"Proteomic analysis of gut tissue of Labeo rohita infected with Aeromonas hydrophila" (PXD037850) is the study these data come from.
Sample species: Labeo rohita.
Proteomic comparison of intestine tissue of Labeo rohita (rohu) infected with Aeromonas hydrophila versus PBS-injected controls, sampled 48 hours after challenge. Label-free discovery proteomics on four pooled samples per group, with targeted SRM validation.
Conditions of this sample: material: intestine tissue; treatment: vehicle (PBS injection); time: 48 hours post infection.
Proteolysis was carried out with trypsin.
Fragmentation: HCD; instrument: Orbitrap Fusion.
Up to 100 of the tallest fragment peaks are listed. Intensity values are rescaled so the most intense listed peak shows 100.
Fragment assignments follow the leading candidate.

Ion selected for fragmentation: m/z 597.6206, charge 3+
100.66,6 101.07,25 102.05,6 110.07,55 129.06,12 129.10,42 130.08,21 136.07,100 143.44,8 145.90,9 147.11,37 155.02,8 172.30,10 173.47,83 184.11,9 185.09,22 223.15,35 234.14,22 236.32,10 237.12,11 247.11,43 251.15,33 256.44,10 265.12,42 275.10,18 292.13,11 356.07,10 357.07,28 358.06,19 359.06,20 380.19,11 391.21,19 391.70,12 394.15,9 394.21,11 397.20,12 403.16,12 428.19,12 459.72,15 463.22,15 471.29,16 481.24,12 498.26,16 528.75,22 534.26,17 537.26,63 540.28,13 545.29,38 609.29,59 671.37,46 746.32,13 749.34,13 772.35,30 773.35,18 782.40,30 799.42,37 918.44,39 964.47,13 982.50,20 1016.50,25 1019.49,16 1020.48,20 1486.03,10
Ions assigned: y(1) = 147.11 | y(2) = 234.14 | y(3) = 397.20 | y(4) = 534.26 | y(8) = 918.44 | y(8)++ = 459.72 | y(9) = 1019.49 | b(2) = 251.15 | b(3) = 380.19 | b(4) = 481.24 | b(5) = 609.29 | b(6) = 772.35 | y(1)-H2O = 129.10 | y(1)-NH3 = 130.08 | y(6)-NH3 = 773.35 | b(4)-H2O = 463.22 | b(7)-H2O++ = 428.19 | a(2) = 223.15 | Imm-Q = 101.07 | Imm-E = 102.05 | Imm-H = 110.07 | Imm-Y = 136.07
Proposed sequence: HIETQYTGAQQHYSK - 99%
Chemical formula: C78H115N23O26
Calculated mass: 1789.8384 Da
Matched intensity: 43%
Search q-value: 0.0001
From protein: Desmoplakin-like isoform X1 (ROHU_014574, A0A498NST9)
Location: 560-574
Organism: Labeo rohita
Measured neutral mass: 1789.840 Da
Residues whose order the peaks leave open: H1-I2, G8-Q11